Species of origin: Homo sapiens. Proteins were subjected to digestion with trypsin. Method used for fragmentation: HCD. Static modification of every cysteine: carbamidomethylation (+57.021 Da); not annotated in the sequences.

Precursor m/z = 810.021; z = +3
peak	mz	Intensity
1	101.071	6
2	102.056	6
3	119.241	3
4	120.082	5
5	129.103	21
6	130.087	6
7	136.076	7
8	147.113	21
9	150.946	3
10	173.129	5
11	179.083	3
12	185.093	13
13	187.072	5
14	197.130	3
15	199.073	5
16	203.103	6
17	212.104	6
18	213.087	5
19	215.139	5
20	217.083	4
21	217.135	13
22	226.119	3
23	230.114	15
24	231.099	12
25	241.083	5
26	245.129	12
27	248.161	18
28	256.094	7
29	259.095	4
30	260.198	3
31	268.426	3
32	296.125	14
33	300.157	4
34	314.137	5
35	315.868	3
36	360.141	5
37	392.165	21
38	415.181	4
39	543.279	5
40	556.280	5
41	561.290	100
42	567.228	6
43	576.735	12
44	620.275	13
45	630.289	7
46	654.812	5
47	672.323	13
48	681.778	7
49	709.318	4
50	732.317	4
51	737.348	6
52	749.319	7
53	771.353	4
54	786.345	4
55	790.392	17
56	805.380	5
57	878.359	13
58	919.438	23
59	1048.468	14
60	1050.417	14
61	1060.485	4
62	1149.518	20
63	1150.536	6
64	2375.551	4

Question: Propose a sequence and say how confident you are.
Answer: PFM(+15.99)LDEEGDTQTEETQPSETK
How sure: high, 99%

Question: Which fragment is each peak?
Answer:
* 561.29 = y5
* 919.44 = y8
* 129.10 = y1-H2O
* 392.17 = b3
* 147.11 = y1
* 1149.52 = y10
* 248.16 = y2
* 790.39 = y7
* 230.11 = int. TQ
* 1048.47 = y9
* 1050.42 = b9
* 296.13 = int. PSE-H2O
* 620.28 = b5
* 878.36 = b7
* 185.09 = int. PS
* 217.14 = a2
* 672.32 = y6-NH3
* 231.10 = int. TE
* 245.13 = b2
* 630.29 = y11-H2O^2+
* 749.32 = b6
* 203.10 = int. TE-CO
* 212.10 = int. TQ-H2O
* 130.09 = y1-NH3
* 102.06 = imm(E)
* 101.07 = imm(Q)
* 241.08 = int. EE-H2O
* 199.07 = int. DT-H2O
* 120.08 = imm(F)
* 360.14 = int. TEE
* 314.14 = int. PSE
* 543.28 = y5-H2O
* 213.09 = int. TE-H2O
* 187.07 = int. EG
* 556.28 = b5-CH4SO
* 415.18 = int. PSET
* 217.08 = int. DT
* 259.10 = int. EE
* 226.12 = int. QP